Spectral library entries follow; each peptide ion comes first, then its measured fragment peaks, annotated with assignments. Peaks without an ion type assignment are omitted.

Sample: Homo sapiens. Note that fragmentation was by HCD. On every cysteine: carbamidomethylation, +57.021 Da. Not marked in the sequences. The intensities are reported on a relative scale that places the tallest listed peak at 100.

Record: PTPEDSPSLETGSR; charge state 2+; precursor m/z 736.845
171.113 (16) "a2"
175.119 (1) "y1"
181.097 (2) "b2-H2O"
199.108 (23) "b2"
209.092 (1) "internal-PE-H2O"
227.102 (15) "internal-PE"
319.173 (2) "y3"
342.129 (16) "internal-PED"
420.219 (7) "y4"
423.719 (2) "y8 2+"
425.206 (1) "b4"
429.161 (13) "internal-PEDS"
443.175 (1) "internal-TPED"
526.213 (1) "internal-PEDSP"
540.234 (3) "b5"
549.262 (5) "y5"
627.262 (1) "b6"
628.791 (11) "y12-H2O 2+"
637.796 (100) "y12 2+"
662.345 (2) "y6"
679.315 (1) "y13-H2O 2+"
688.320 (10) "y13 2+"
727.834 (2) "p-H2O 2+"
728.340 (2) "p-NH3 2+"
749.376 (5) "y7"
828.421 (1) "y8-H2O"
846.430 (40) "y8"
933.462 (23) "y9"
1030.482 (1) "y10-H2O"
1048.489 (28) "y10"
1159.527 (2) "y11-H2O"
1177.533 (12) "y11"
1256.575 (1) "y12-H2O"
1274.584 (32) "y12"
Posterior probability: 0.99

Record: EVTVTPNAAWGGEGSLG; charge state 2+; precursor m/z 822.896
159.091 (26) "immonium W"
187.072 (24) "internal-GE"
189.123 (70) "y2"
201.123 (93) "a2"
211.108 (16) "b2-H2O"
212.102 (15) "internal-PN"
229.117 (38) "b2"
244.091 (28) "internal-GGE"
283.140 (40) "internal-PNA"
301.112 (15) "internal-GGEG"
302.171 (40) "a3"
312.155 (95) "b3-H2O"
330.166 (62) "b3"
333.177 (17) "y4"
354.177 (44) "internal-PNAA"
401.241 (14) "a4"
411.224 (74) "b4-H2O"
429.234 (34) "b4"
430.171 (16) "internal-WGGE"
501.228 (28) "y6-H2O"
512.270 (100) "b5-H2O"
519.242 (15) "y6"
530.283 (52) "b5"
540.255 (38) "internal-PNAAW"
558.250 (18) "y7-H2O"
576.262 (44) "y7"
762.340 (65) "y8"
794.405 (22) "b8-H2O"
812.414 (16) "b8"
833.383 (19) "y9"
865.442 (26) "b9-H2O"
883.452 (29) "b9"
1051.526 (18) "b10-H2O"
1069.527 (15) "b10"
1097.506 (15) "y12-H2O"
1115.511 (62) "y12"
1216.565 (16) "y13"
Posterior probability: 0.99

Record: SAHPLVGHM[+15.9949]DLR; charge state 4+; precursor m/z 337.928
110.073 (74) "immonium H"
131.083 (11) "a2"
175.122 (13) "y1"
271.181 (3) "y2-NH3"
278.129 (15) "b3-H2O"
288.207 (100) "y2"
294.161 (4) "internal-VGH"
296.140 (11) "b3"
310.217 (5) "internal-PLV"
312.171 (4) "y5-CH4SO 2+"
340.683 (6) "y6-CH4SO 2+"
344.170 (3) "y5 2+"
367.238 (3) "internal-PLVG"
372.682 (6) "y6 2+"
390.217 (2) "y7-CH4SO 2+"
400.133 (2) "internal-HM[+15.9949]D"
403.237 (11) "y3"
422.216 (4) "y7 2+"
457.156 (4) "internal-GHM[+15.9949]D"
486.274 (21) "y4-CH4SO"
488.273 (3) "b5-H2O"
495.287 (9) "y9-CH4SO 2+"
504.302 (5) "internal-PLVGH"
506.279 (5) "b5"
527.287 (11) "y9 2+"
550.275 (12) "y4"
623.335 (6) "y5-CH4SO"
680.357 (31) "y6-CH4SO"
687.334 (4) "y5"
744.357 (21) "y6"
779.427 (26) "y7-CH4SO"
843.427 (19) "y7"
892.513 (8) "y8-CH4SO"
956.508 (3) "y8"
Posterior probability: 0.99